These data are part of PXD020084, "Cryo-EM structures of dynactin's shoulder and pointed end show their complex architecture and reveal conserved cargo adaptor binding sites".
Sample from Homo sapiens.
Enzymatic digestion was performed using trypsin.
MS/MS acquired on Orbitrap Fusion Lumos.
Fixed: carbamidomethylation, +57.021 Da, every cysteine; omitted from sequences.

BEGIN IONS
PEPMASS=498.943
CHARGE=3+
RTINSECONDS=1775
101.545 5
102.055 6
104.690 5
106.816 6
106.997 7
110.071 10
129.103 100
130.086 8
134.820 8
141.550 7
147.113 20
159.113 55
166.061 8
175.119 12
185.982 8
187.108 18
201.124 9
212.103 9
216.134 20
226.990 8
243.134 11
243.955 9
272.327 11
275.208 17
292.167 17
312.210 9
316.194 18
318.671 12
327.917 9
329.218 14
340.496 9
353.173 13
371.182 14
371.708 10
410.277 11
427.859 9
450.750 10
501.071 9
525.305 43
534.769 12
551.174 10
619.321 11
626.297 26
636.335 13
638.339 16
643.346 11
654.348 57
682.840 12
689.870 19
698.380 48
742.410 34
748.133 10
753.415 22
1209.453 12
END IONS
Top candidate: VSKLEGQVESYKK, probability 99%
Mods: none | Chemical formula: C66H111N17O22 | Intensity explained: 62% | Bond coverage: 7 of 12 | Source protein: Protein Hook homolog 3 (HOOK3, Q86VS8) | Position in protein: 313-325 | Organism: Homo sapiens | Observed mass: 1493.807 Da | Order not fixed by the main ion series: K3-Q7, S10-Y11
Peaks accounted for: y1-H2O at 129.103, y5 at 654.348, a2 at 159.113, y12++ at 698.380, y4 at 525.305, b7 at 742.410, y6 at 753.415, internal SK at 216.134, y1 at 147.113, y12-NH3++ at 689.870, b2 at 187.108, internal YK at 292.167, y2 at 275.208, internal SKL at 329.218, y5-H2O at 636.335, y5-H2O++ at 318.671, b4-H2O at 410.277, internal LE at 243.134, b7++ at 371.708, y1-NH3 at 130.086, immonium E at 102.055